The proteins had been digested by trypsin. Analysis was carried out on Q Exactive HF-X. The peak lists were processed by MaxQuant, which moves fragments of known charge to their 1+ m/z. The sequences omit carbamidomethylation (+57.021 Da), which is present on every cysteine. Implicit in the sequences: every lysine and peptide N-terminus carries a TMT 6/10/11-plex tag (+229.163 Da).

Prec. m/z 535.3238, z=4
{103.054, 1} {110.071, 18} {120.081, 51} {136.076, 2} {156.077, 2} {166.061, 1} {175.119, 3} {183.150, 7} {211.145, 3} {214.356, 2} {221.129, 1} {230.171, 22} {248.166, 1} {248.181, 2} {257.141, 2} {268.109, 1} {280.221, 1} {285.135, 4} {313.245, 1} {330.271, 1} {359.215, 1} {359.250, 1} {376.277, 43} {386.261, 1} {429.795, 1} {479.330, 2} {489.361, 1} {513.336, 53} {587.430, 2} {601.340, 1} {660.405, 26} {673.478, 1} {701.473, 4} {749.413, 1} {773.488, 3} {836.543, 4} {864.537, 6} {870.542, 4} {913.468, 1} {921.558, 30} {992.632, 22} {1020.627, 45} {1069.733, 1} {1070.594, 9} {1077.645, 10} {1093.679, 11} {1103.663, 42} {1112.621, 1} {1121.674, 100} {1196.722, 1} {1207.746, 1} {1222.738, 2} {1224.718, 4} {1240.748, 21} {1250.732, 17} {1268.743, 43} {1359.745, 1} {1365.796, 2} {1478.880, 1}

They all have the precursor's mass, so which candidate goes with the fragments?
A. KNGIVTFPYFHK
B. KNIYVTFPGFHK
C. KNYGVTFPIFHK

Option C: KNYGVTFPIFHK. Ion matches (b and y): 6 for A, 7 for B and 14 for C.

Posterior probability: 99%
Peak labels: 1121.674 is b_6 | 513.336 is y_2 | 120.081 is imm F | 1020.627 is b_5 | 376.277 is y_1 | 1268.743 is b_7 | 1103.663 is b_6-H2O | 921.558 is b_4 | 660.405 is y_3 | 992.632 is a_5 | 230.171 is whole tag | 1240.748 is a_7 | 110.071 is imm H | 1250.732 is b_7-H2O | 1093.679 is a_6 | 183.150 is internal-PI-CO | 864.537 is b_3 | 285.135 is internal-FH | 836.543 is a_3 | 870.542 is y_5 | 701.473 is b_2 | 773.488 is y_4 | 211.145 is internal-PI | 1365.796 is b_8 | 257.141 is internal-FH-CO | 587.430 is b_1 | 136.076 is imm Y | 359.250 is y_1-NH3 | 1478.880 is b_9 | 673.478 is a_2